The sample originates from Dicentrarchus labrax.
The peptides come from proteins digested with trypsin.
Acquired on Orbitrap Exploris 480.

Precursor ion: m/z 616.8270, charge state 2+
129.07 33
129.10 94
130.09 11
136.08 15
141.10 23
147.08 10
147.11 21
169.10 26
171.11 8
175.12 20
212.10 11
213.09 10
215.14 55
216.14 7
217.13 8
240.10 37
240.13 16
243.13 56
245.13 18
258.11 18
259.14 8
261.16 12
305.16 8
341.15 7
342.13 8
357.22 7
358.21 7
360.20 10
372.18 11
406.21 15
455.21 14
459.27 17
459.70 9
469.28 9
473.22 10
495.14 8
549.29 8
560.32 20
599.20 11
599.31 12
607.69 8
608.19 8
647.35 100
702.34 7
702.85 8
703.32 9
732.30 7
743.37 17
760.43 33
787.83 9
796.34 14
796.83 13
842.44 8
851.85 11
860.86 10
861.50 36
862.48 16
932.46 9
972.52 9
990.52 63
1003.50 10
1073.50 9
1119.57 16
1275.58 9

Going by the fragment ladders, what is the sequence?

With m/z 616.8270 and charge 2+, the precursor has a neutral mass of 1231.639 Da.

y series read C-terminus first; origin at water plus a proton (19.018):
y1 175.12: +156.10 = R
y3 360.20: +185.08 = a mass that would fit A + N, or G + Q
y4 459.27: +99.07 = V
y5 560.32: +101.05 = T
y6 647.35: +87.03 = S
y7 760.43: +113.08 = L/I
y9 990.52: +230.09 = a mass that would fit E + T, or M + V
y10 1119.57: +129.05 = E
From: last y ion; to: whole peptide (MH+); difference: 113.08 = L/I

From the N-terminus, the b series, with one proton (1.007) as its origin:
b2 243.13: +242.12 = a mass that would fit E + L/I, or K + N
b3 372.18: +129.05 = E
b4 473.22: +101.04 = T

These singly charged ions give only part of the sequence: LEETLSTV[gap 185.08]R. Each L may be isoleucine.

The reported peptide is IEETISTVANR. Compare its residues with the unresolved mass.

185.08 = AN (calculated 185.080)
Peptide mass: 1231.641 Da (calculated).

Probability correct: 0.99
Fragment annotation:
175.12 → y1
215.14 → a2
243.13 → b2
360.20 → y3
372.18 → b3
455.21 → b4-H2O
459.27 → y4
473.22 → b4
560.32 → y5
647.35 → y6
760.43 → y7
972.52 → y9-H2O
990.52 → y9
1119.57 → y10